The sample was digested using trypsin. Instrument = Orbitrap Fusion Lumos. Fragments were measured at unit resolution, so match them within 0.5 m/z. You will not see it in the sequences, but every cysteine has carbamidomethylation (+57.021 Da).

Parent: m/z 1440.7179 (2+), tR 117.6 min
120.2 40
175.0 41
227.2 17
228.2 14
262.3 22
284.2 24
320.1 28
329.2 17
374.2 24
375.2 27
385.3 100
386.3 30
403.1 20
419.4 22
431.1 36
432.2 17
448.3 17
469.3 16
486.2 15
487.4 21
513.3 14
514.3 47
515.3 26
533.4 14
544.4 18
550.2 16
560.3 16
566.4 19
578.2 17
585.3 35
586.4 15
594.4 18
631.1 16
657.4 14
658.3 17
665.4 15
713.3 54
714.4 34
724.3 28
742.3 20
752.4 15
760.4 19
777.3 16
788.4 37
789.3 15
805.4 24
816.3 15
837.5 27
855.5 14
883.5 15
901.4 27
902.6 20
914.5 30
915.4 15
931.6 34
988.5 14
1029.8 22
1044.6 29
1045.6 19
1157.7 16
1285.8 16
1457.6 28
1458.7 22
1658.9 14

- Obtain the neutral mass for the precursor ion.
  2879.421 Da, obtained as 2 × (m/z − 1.00728).

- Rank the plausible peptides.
    LNM[+15.9949]GPEFLSAFTVGDQLLW[+31.9898]GAAEPLR, highly likely

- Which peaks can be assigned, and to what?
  {"120.2": "immonium F", "175.0": "y1+", "375.2": "b3+", "385.3": "y3+", "386.3": "y3+ 13C", "514.3": "y4+", "585.3": "y5+", "586.4": "y5+ 13C", "658.3": "b6+", "713.3": "y7+", "777.3": "a7+", "788.4": "b7-NH3+", "789.3": "b7-NH3+ 13C", "805.4": "b7+", "901.4": "b8-NH3+", "902.6": "b8-NH3+ 13C", "914.5": "y8-NH3+", "915.4": "y8-NH3+ 13C", "931.6": "y8+", "988.5": "b9-NH3+", "1044.6": "y9+", "1045.6": "y9+ 13C", "1157.7": "y10+", "1285.8": "y11+", "1457.6": "y13+", "1458.7": "y13+ 13C"}